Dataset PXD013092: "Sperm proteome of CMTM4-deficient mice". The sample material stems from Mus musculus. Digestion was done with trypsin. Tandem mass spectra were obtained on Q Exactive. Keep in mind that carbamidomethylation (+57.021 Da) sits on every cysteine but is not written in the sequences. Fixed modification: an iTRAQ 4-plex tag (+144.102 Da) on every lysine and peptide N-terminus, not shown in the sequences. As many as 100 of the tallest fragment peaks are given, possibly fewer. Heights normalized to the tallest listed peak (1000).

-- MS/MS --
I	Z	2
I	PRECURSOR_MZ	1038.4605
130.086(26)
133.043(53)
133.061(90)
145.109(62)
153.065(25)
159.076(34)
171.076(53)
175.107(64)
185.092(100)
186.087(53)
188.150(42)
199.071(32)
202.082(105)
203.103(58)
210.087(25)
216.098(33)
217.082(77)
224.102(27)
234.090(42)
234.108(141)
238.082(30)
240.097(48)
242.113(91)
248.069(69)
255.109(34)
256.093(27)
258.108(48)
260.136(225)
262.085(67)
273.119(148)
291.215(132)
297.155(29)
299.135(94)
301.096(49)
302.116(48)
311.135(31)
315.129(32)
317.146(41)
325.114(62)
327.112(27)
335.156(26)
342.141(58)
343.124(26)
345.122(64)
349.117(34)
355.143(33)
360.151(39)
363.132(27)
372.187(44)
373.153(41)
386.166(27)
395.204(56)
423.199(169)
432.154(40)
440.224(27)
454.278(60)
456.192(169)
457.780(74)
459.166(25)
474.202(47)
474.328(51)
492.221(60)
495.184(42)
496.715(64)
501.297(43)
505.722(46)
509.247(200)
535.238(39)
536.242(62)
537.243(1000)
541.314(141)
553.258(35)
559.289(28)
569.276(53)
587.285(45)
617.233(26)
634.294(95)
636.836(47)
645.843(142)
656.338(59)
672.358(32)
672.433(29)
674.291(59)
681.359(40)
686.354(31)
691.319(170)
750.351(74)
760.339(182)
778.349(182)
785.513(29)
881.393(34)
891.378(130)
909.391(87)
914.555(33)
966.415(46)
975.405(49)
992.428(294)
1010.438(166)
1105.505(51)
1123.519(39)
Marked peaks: 133.061 (y1 +N), 234.108 (y2 +T), 335.156 (y3 +T), 495.184 (y4 +C), 260.136 (b1 +D), 423.199 (b2 +Y), 537.243 (b3 +N), 634.294 (b4 +P), 691.319 (b5 +G), 778.349 (b6 +S), 909.391 (b7 +M), 1010.438 (b8 +T), 1123.519 (b9 +I), 216.098 (y2-H2O), 217.082 (y2-NH3), 317.146 (y3-H2O), 674.291 (b5-NH3), 760.339 (b6-H2O), 891.378 (b7-H2O), 992.428 (b8-H2O), 1105.505 (b9-H2O), 395.204 (a2), 509.247 (a3), 750.351 (a6), 881.393 (a7), 159.076 (int(AS)), 175.107 (int(TT-CO)), 185.092 (int(TT-H2O)), 186.087 (int(NA)), 202.082 (int(SN)), 203.103 (int(TT)), 224.102 (int(PGS-H2O)), 234.090 (int(CT-CO)), 242.113 (int(PGS)), 248.069 (int(SC)), 255.109 (int(SNA-H2O)), 262.085 (int(CT)), 273.119 (int(SNA)), 345.122 (int(CTT-H2O)), 349.117 (int(SCT)), 360.151 (int(SNAS)), 363.132 (int(CTT)), 372.187 (int(VSNA)), 373.153 (int(PGSM)), 474.202 (int(PGSMT)), 587.285 (int(PGSMTI)), 133.043 (Imm-C(cam)), 145.109 (intact tag)
Suggested sequence: DYNPGSMTIVSNASCTTN
Probability: 99%
Competing matches: -
Modifications: only the fixed ones
Chemical formula: C81[13C]3H134N23[15N]O33S2
Precursor mass error: +0.3 ppm
Bond coverage: 13 of 17
Protein: Glyceraldehyde-3-phosphate dehydrogenase, testis-specific (Gapdhs, Q64467)
Species: Mus musculus
Cleavage: one end was not made by the enzyme
Residues whose order the peaks leave open: V10-S14